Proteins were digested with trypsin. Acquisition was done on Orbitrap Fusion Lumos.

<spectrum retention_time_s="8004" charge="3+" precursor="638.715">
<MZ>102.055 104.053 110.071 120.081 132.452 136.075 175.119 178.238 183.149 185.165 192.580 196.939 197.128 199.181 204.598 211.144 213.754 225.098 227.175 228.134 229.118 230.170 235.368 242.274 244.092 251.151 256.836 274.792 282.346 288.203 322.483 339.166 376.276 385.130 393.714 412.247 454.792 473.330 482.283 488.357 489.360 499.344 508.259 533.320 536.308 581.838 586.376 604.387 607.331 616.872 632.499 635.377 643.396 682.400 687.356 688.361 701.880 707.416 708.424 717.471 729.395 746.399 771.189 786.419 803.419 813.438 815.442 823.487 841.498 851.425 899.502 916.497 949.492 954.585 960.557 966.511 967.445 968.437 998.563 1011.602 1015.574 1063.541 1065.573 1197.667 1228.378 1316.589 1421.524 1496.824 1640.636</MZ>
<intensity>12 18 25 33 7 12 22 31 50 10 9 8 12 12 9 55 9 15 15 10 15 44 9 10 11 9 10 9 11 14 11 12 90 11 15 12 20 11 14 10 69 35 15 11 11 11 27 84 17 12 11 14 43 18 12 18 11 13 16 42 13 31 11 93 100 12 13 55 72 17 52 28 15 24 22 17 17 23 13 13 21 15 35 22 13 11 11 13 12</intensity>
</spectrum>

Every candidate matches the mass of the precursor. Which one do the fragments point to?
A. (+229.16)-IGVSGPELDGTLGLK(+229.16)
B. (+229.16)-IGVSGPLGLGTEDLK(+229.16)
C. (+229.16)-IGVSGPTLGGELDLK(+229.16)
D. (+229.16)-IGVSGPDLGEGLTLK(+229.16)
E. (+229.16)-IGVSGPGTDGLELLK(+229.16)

Option C: (+229.16)-IGVSGPTLGGELDLK(+229.16). The b and y ions that match come to 5 for A, 6 for B, 12 for C, 5 for D and 5 for E.

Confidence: confident, 99%
Identified fragments:
- y1, 376.276
- y3, 604.387
- b7, 841.498
- y2, 489.360
- b7-H2O, 823.487
- whole tag, 230.170
- b5, 643.396
- y4, 717.471
- b3, 499.344
- b4, 586.376
- b8, 954.585
- b11, 1197.667
- y7, 960.557
- b9, 1011.602
- imm(E), 102.055
- int(GGE), 244.092
- int(LGG), 228.134